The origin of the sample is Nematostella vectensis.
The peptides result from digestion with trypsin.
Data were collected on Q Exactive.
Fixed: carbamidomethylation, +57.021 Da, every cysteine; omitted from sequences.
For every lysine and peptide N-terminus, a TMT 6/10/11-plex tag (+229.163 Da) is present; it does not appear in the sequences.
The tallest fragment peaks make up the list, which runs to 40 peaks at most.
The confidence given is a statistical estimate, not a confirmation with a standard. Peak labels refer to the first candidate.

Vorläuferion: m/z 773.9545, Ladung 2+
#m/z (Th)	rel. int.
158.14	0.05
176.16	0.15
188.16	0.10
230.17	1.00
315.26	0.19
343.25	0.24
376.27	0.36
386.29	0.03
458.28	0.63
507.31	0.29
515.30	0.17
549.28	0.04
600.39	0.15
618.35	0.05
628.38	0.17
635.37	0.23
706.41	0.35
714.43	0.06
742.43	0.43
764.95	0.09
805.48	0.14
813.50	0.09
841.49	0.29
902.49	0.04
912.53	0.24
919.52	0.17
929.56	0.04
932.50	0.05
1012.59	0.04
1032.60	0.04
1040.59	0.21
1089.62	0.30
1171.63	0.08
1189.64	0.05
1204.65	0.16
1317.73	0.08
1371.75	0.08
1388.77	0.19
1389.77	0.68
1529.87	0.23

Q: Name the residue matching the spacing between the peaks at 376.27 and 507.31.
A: Gap 131.04: methionine (M), residue mass 131.04.

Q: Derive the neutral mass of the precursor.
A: The neutral mass is 1545.894 Da, from (m/z − 1.00728) × 2.

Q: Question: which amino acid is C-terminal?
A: Lysine (K)

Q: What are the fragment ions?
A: 376.27 is y1, 507.31 is y2, 635.37 is y3, 706.41 is y4, 805.48 is y5, 919.52 is y6, 1032.60 is y7, 1089.62 is y8, 1204.65 is y9, 343.25 is b1, 458.28 is b2, 515.30 is b3, 628.38 is b4, 742.43 is b5, 841.49 is b6, 912.53 is b7, 1040.59 is b8, 1171.63 is b9, 618.35 is y3-NH3, 902.49 is y6-NH3, 315.26 is a1, 600.39 is a4, 714.43 is a5, 813.50 is a6, 1012.59 is a8, 764.95 is prec-H2O(2+), 230.17 is whole tag

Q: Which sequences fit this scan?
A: LDGLNVAQMK 0.99

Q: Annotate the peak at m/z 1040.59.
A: Ion: b8. m/z: 1040.59. Corresponds to the first 8 residues (LDGLNVAQ), charge 1+.

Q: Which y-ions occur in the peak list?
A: y1, y2, y3, y4, y5, y6, y7, y8 and y9.